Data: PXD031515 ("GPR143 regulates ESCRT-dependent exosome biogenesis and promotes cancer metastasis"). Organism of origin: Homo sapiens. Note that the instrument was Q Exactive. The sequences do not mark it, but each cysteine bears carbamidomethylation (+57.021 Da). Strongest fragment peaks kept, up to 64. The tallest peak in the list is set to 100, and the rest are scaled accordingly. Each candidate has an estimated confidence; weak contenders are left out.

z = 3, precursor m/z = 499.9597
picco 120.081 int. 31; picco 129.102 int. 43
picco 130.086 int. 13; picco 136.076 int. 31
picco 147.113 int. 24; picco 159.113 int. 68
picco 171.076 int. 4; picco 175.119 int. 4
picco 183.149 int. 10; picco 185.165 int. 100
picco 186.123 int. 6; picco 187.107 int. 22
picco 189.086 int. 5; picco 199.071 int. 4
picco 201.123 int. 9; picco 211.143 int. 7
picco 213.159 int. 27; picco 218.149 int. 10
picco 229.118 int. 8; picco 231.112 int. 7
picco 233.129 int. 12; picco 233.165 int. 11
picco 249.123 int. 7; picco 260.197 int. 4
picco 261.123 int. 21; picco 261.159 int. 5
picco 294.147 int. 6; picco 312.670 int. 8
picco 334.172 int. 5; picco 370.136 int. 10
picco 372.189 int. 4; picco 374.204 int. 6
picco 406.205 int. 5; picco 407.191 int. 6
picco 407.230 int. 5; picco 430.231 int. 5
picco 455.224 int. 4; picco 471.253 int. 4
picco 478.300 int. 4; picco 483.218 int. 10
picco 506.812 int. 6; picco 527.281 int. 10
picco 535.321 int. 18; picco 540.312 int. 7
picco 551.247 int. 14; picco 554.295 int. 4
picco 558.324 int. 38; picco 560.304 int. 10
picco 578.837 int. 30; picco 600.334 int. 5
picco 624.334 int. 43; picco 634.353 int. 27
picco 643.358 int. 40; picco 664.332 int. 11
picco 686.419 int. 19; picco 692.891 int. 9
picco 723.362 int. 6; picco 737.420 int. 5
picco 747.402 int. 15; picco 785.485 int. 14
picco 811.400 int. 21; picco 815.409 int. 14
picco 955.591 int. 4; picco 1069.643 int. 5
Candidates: no peptide assigned
Neutral mass: 1496.857 Da